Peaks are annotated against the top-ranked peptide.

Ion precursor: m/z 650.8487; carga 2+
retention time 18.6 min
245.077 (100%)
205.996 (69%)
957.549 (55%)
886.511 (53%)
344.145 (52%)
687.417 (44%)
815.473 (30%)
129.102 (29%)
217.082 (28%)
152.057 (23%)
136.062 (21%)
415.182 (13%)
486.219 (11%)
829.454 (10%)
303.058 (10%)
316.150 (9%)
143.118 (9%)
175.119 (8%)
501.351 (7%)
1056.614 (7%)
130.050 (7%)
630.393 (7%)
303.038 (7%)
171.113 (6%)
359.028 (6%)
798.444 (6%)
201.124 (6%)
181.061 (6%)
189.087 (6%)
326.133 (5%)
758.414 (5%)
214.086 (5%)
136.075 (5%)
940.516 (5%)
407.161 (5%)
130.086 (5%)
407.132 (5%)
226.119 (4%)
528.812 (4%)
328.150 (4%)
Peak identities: 501.351 y4 | 630.393 y5 +E | 687.417 y6 +G | 815.473 y7 +Q | 886.511 y8 +A | 957.549 y9 +A | 1056.614 y10 +V | 528.812 y10(2+) | 245.077 b2 +DE | 344.145 b3 +V | 415.182 b4 +A | 486.219 b5 +A | 129.102 y1-H2O | 130.086 y1-NH3 | 798.444 y7-NH3 | 940.516 y9-NH3 | 326.133 b3-H2O | 217.082 a2 | 316.150 a3 | 143.118 internal-VA-CO | 171.113 internal-VA
Suggested sequence: DEVAAQGEVVRK
Match probability: 99%
Modified residues: none
Share of listed intensity explained: 70%
Bond coverage: 7 of 11
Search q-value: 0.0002
Organism: Homo sapiens
Precursor neutral mass: 1299.683 Da

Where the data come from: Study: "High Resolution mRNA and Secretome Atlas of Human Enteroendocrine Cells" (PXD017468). This sample is of Homo sapiens origin. Conditioned medium collected 24 h after 10 µM forskolin stimulation; 10 kDa filtrate peptides desalted by C18 and SCX STAGE tips; nano-LC on Poroshell C18 (95 min gradient), Orbitrap HF-X, data-dependent top-15 HCD. The proteins underwent trypsin digestion. Acquired with HCD fragmentation.